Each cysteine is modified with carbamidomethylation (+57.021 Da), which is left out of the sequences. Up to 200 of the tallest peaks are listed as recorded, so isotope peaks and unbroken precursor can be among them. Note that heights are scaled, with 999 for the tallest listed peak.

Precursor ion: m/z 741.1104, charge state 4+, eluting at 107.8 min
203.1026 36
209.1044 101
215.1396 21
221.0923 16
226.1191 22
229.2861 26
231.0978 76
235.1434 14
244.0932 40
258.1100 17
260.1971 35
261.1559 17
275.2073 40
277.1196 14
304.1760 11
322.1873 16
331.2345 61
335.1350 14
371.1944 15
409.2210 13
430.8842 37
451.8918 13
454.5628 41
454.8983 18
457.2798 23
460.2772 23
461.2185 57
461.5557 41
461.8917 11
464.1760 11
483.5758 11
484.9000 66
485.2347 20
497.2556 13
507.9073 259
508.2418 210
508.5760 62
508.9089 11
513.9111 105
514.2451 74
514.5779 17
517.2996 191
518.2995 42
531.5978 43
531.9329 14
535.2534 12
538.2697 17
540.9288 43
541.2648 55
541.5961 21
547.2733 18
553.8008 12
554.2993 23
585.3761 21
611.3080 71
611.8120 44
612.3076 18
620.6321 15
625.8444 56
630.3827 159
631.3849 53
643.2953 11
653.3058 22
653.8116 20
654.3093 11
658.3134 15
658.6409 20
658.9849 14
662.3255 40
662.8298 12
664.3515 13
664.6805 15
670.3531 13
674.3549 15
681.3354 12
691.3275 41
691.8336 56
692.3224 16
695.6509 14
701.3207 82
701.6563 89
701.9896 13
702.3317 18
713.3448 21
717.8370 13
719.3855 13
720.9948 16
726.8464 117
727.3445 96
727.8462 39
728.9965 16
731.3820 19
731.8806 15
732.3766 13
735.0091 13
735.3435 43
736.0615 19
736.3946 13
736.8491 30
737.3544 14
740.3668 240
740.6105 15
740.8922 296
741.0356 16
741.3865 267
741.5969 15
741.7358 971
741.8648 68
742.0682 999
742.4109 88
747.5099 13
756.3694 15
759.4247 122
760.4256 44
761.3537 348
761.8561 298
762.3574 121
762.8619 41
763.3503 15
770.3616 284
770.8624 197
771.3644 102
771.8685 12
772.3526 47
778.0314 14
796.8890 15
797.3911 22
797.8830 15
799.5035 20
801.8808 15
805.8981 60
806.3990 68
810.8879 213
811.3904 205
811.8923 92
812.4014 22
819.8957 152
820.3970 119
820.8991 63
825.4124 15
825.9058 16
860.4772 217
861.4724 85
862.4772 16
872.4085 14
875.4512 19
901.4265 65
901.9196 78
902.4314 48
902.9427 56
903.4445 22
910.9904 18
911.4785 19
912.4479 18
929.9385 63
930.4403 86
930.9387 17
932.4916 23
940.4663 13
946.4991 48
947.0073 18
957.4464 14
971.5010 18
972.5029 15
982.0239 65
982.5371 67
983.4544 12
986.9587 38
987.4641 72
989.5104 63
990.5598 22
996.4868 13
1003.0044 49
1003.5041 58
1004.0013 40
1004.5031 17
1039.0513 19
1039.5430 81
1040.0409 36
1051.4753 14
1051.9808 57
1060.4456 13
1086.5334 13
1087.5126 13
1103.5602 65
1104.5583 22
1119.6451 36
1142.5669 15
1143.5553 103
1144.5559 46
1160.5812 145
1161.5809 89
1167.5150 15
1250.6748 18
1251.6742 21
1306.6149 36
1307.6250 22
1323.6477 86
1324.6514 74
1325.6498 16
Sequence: HALSAGYRHIDCASVYGNETEIGEALK, 0.99
Molecular formula: C127H197N37O43S
Calculated mass: 2960.4087 Da
Precursor mass error: +1.3 ppm
Share of listed intensity explained: 49%
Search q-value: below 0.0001
Observed mass: 2960.412 Da
Residues the ladder does not order: H1-A2, A5-H9, L26-K27
Annotation: b14-H2O^2 = 761.3537, b14-H2O^2+i = 761.8561, b14^2 = 770.3616, y8 = 860.4772, b15-H2O^2 = 810.8879, b15-H2O^2+i = 811.3904, b14^2+i = 770.8624, y5 = 517.2996, y6 = 630.3827, b15^2 = 819.8957, y11 = 1160.5812, y7 = 759.4247, b14-H2O^2+2i = 762.3574, b15^2+i = 820.3970, b13^2 = 726.8464, b14^3 = 513.9111, y11-NH3 = 1143.5553, b14^2+2i = 771.3644, b2 = 209.1044, b13^2+i = 727.3445, b15-H2O^2+2i = 811.8923, b19^3+i = 701.6563, y11+i = 1161.5809, b17^2+i = 930.4403, y12 = 1323.6477, b19^3 = 701.3207, int ET = 231.0978, y12+i = 1324.6514, b14^3+i = 514.2451, b18^2+i = 987.4641, b11^2 = 611.3080, b13^3 = 484.9000, b16^2 = 901.4265, y10 = 1103.5602, y9 = 989.5104, b15^2+2i = 820.8991, b17^2 = 929.9385, y3 = 331.2345, b12^3 = 461.2185, b12^2+i = 691.8336, y6+i = 631.3849, y11-NH3+i = 1144.5559, y7+i = 760.4256, b11^2+i = 611.8120, y5+i = 518.2995, b12^2 = 691.3275, b12^3+i = 461.5557, b14-H2O^2+3i = 762.8619, y12^2 = 662.3255, int NE = 244.0932, b13^2+2i = 727.8462, b18^2 = 986.9587, int ET-CO = 203.1026, y12-NH3 = 1306.6149, y2 = 260.1971, p-NH3^4 = 736.8491, y4 = 460.2772, b15-H2O^2+3i = 812.4014, y10+i = 1104.5583, y12-NH3+i = 1307.6250, b13^3+i = 485.2347, y9-H2O = 971.5010, b17^2+2i = 930.9387, int GEA = 258.1100, b14^3+2i = 514.5779, b3 = 322.1873, int GY = 221.0923, y12+2i = 1325.6498, y9-H2O+i = 972.5029, y11-H2O = 1142.5669, b18^3 = 658.3134, int IGEA = 371.1944, int YGN = 335.1350, b19^2 = 1051.4753, y10-NH3 = 1086.5334, b19^3+2i = 701.9896, b13-H2O^2 = 717.8370, b9^2 = 497.2556, b20^3 = 735.0091, b4 = 409.2210, b10^2 = 553.8008, b14^2+3i = 771.8685, y12^2+i = 662.8298, int YGNE = 464.1760, b12^3+2i = 461.8917, b3-H2O = 304.1760

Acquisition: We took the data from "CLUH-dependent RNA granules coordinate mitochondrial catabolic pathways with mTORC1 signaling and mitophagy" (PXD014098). Organism of origin: Mus musculus. Proteins extracted in 4% SDS, acetone precipitated, reduced/alkylated, LysC/trypsin digested, SDB-RPS StageTip desalted; Easy nLC 1000 with 50 cm C18 column, 240 min gradient, Q Exactive Plus DDA top10 HCD; MaxQuant LFQ. Recorded for this sample: material: primary hepatocytes; genotype: liver-specific Cluh knockout. Protein digestion was performed with trypsin. Note that fragmentation was by HCD.